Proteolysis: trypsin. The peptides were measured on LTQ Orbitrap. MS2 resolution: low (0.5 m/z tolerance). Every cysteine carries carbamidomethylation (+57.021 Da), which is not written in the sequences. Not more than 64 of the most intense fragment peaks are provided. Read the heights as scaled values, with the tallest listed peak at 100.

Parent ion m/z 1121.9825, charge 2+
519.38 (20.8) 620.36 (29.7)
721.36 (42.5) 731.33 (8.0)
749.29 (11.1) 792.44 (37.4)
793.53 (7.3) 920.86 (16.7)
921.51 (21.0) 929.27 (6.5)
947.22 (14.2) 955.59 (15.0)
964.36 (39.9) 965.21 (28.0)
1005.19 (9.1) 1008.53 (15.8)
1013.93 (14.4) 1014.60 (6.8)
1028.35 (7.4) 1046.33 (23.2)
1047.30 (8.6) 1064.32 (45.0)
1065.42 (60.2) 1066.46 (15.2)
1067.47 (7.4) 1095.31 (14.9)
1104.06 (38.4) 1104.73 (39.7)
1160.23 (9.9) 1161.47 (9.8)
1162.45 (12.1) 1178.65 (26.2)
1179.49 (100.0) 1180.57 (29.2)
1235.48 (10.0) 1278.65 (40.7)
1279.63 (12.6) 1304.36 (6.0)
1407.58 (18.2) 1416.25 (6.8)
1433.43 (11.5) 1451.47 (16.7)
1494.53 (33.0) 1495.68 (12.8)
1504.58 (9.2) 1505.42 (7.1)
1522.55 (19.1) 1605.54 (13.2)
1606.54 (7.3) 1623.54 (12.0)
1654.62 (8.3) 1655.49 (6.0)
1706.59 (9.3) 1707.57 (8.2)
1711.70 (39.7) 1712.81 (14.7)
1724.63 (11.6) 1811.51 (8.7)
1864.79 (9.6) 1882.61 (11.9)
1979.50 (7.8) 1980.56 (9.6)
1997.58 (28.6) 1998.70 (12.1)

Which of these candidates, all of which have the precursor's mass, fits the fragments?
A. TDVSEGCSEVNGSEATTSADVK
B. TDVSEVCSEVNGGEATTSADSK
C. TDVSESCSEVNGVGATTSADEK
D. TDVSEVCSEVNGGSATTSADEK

A, which is TDVSEGCSEVNGSEATTSADVK.

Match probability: 99%
Fragment ions:
  519.38 y5
  620.36 y6
  721.36 y7
  731.33 b7-H2O
  749.29 b7
  792.44 y8
  793.53 y8 isotope
  920.86 y18(2+)
  921.51 y9
  947.22 b9-H2O
  955.59 y19-H2O(2+)
  964.36 y19(2+)
  1008.53 y10
  1013.93 y20(2+)
  1046.33 b10-H2O
  1047.30 b10-H2O isotope
  1064.32 b10
  1065.42 y11
  1066.46 y11 isotope
  1162.45 y12-NH3
  1178.65 b11
  1179.49 y12
  1180.57 y12 isotope
  1235.48 b12
  1278.65 y13
  1279.63 y13 isotope
  1304.36 b13-H2O
  1407.58 y14
  1433.43 b14-H2O
  1451.47 b14
  1494.53 y15
  1495.68 y15 isotope
  1504.58 b15-H2O
  1522.55 b15
  1605.54 b16-H2O
  1623.54 b16
  1654.62 y16
  1655.49 y16 isotope
  1706.59 b17-H2O
  1707.57 b17-H2O isotope
  1711.70 y17
  1712.81 y17 isotope
  1724.63 b17
  1811.51 b18
  1864.79 b19-H2O
  1882.61 b19
  1979.50 b20-H2O
  1980.56 b20-H2O isotope
  1997.58 b20
  1998.70 b20 isotope